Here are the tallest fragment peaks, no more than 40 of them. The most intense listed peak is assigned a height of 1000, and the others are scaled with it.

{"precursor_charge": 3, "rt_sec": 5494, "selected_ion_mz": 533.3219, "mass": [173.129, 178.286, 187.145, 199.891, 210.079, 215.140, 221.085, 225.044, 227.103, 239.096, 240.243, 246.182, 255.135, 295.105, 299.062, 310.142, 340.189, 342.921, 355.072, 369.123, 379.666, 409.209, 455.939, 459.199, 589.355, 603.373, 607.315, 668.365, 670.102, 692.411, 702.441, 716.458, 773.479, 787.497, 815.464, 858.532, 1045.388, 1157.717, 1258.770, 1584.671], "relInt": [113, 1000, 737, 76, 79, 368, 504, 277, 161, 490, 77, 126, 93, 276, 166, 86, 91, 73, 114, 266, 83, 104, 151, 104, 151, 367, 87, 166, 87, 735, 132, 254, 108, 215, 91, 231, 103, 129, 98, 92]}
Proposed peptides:
#1 TLPELSVAALTE[+14.0157]IVK (highly likely, 85%)
PTMs: methylation on E12
Elemental formula: C73H128N16O23
Mass error: +6.3 ppm
Share of listed intensity explained: 38%
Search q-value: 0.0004
From protein: Galactose-1-phosphate uridylyltransferase (galT, P09148)
Neutral mass: 1596.944 Da
Residues the ladder does not order: T1-L2, P3-E4, L5-V7, T11-I13, V14-K15
Fragment annotation: a2+ = 187.145, y13++ = 692.411, b2+ = 215.140, y5+ = 603.373, y6+ = 716.458, y8+ = 858.532, y7+ = 787.497, y11+ = 1157.717, y2+ = 246.182, internal LPE = 340.189

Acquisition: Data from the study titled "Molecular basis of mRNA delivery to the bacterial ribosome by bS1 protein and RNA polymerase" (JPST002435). Source species: Escherichia coli. Whole-cell cross-linking of E. coli, RpoB pull-down, digestion, peptide size-exclusion chromatography fractionation; LC-MS/MS on Orbitrap Fusion Lumos. The sample: fraction: peptide SEC fraction 8. Digest: trypsin. Tandem mass spectra were obtained on Orbitrap Fusion Lumos by means of HCD fragmentation.